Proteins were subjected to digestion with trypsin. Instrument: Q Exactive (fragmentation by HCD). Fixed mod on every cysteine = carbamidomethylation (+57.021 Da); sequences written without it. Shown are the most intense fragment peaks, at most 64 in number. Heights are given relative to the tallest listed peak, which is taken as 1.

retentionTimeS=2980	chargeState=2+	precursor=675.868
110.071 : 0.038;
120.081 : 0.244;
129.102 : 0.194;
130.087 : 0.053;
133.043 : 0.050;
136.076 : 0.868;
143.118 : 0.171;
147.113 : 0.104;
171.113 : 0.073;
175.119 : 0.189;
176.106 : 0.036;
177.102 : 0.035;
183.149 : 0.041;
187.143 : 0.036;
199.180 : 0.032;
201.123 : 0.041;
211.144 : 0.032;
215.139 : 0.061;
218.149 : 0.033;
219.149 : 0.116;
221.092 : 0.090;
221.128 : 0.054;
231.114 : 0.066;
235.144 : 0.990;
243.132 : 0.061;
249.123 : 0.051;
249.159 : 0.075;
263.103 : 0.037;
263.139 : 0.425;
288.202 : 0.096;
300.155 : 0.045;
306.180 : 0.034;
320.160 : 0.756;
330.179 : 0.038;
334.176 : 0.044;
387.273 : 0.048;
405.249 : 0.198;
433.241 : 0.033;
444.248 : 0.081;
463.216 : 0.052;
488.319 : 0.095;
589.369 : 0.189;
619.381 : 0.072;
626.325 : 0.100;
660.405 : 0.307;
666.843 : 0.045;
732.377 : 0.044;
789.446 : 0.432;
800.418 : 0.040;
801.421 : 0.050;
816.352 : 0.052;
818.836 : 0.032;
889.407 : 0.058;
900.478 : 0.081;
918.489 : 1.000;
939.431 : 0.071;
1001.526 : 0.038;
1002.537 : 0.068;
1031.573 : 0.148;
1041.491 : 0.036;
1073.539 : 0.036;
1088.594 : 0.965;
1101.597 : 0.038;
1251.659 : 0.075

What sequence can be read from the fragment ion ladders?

Converting the precursor at m/z 675.868 (2+) to neutral mass gives 1349.721 Da.

With water plus a proton (19.018) as the starting point, the y ladder from the C-terminus reads:
y1 175.119: +156.101 = R
y2 288.202: +113.083 = L/I
y3 387.273: +99.071 = V
y4 488.319: +101.046 = T
y5 589.369: +101.050 = T
y6 660.405: +71.036 = A
y7 789.446: +129.041 = E
y8 918.489: +129.043 = E
y9 1031.573: +113.084 = L/I
y10 1088.594: +57.021 = G
y11 1251.659: +163.065 = Y
MH+ minus the last y ion: 99.07 = V

b series, N-terminal residue first, counted from a proton (1.007):
b2 263.139: +262.132 = possibly V + Y
b3 320.160: +57.021 = G
b4 433.241: +113.081 = L/I

VYGIEEATTVLR matches; calculated mass 1349.719 Da. The ladders do not distinguish L from I.

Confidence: 0.99
Peak annotations: imm Y at 136.08, int GI-CO at 143.12, int GI at 171.11, y1 at 175.12, int TV at 201.12, int IE-CO at 215.14, int YG at 221.09, a2 at 235.14, int IE at 243.13, b2 at 263.14, y2 at 288.20, int GIE at 300.16, b3 at 320.16, int YGI at 334.18, y3 at 387.27, a4 at 405.25, b4 at 433.24, int YGIE at 463.22, y4 at 488.32, y5 at 589.37, y6 at 660.41, y7 at 789.45, y8-H2O at 900.48, y8 at 918.49, y9 at 1031.57, y10 at 1088.59, y11 at 1251.66